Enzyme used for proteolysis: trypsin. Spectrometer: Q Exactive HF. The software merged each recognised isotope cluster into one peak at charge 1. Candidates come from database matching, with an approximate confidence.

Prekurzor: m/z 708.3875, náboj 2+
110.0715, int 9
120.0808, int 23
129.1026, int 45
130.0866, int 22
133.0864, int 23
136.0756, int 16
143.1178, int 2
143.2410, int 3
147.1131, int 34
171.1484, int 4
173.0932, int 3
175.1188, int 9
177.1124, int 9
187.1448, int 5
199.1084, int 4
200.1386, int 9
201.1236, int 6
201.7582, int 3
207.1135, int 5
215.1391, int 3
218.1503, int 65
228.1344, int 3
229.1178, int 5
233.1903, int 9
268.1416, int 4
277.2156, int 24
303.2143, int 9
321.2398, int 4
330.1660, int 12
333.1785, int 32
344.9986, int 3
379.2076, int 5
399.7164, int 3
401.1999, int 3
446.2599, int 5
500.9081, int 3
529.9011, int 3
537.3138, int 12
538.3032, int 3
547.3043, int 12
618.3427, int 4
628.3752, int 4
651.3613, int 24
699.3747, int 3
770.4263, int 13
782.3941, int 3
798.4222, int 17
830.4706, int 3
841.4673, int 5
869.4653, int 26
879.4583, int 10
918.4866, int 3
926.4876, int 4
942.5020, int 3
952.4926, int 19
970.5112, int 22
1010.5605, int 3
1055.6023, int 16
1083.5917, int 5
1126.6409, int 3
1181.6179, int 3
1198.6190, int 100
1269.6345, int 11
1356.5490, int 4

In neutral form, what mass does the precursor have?
Applying (m/z − 1.00728) × 2 yields 1414.760 Da.

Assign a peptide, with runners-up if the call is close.
[Gln->pyro-Glu]-QRGVINFATIDAK
Estimated probability: 99%

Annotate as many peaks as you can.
[(147.1131, "y1"), (218.1503, "y2"), (333.1785, "y3"), (446.2599, "y4"), (547.3043, "y5"), (618.3427, "y6"), (879.4583, "y8"), (268.1416, "b2"), (537.3138, "b5"), (651.3613, "b6"), (798.4222, "b7"), (399.7164, "b7++"), (869.4653, "b8"), (970.5112, "b9"), (1083.5917, "b10"), (1198.6190, "b11"), (129.1026, "y1-H2O"), (130.0866, "y1-NH3"), (200.1386, "y2-H2O"), (201.1236, "y2-NH3"), (952.4926, "b9-H2O"), (770.4263, "a7"), (841.4673, "a8"), (1055.6023, "a10"), (699.3747, "prec-H2O++"), (173.0932, "internal AT"), (187.1448, "internal TI-CO"), (215.1391, "internal TI"), (228.1344, "internal IN"), (229.1178, "internal ID"), (330.1660, "internal TID"), (401.1999, "internal ATID"), (120.0808, "imm F")]

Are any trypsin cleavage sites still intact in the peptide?
The number of missed sites is 1: after R2.

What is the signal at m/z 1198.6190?
Ion b11 is the peak at m/z 1198.6190: the first 11 residues (QRGVINFATID), charge 1+.